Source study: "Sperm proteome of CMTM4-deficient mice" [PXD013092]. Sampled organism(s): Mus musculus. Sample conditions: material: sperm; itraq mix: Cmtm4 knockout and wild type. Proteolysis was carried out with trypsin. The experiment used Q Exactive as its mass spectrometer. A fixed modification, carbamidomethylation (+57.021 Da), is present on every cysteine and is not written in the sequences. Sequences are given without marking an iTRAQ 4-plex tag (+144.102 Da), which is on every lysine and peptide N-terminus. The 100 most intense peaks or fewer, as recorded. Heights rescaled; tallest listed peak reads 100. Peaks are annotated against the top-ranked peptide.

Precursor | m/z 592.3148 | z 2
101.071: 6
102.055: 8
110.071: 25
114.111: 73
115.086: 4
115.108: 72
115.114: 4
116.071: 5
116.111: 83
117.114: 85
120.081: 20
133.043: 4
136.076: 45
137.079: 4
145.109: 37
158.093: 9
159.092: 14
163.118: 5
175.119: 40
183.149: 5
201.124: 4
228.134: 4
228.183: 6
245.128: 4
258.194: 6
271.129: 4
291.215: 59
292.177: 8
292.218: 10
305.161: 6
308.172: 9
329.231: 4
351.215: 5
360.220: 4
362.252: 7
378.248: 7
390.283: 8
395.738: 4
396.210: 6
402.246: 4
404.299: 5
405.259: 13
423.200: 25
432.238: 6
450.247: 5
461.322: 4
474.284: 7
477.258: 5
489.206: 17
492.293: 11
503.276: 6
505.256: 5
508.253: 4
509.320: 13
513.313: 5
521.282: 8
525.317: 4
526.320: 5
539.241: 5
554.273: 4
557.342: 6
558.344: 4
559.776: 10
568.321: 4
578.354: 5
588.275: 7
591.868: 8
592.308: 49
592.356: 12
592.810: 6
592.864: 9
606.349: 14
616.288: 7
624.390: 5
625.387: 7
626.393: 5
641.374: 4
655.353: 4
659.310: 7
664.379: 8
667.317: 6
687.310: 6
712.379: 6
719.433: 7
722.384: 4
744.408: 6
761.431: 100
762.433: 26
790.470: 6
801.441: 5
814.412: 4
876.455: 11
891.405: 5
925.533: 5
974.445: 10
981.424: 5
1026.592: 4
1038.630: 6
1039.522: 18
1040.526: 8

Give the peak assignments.
  175.119 y1+
  664.379 y5+
  761.431 y6+
  876.455 y7+
  308.172 b1+
  423.200 b2+
  667.317 b4+
  158.093 y1-NH3+
  744.408 y6-NH3+
  101.071 imm Q
  120.081 imm F
  136.076 imm Y
  145.109 cleaved tag
  114.111 tag reporter
  115.108 tag reporter
  115.114 tag reporter
  116.111 tag reporter
  117.114 tag reporter
  137.079 imm Y M+1
  762.433 y6+ M+1

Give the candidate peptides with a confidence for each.
YDPFLQTR, 99%

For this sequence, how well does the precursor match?
Theory gives m/z 592.3150; the error is then -0.4 ppm.

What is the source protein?
Elongator complex protein 3 (Elp3, Q9CZX0), residues 142 to 149.

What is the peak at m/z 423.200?
m/z 423.200 is assigned as b2+, that is, the first 2 residues (YD), charge 1+.

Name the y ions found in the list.
y1, y5, y6 and y7.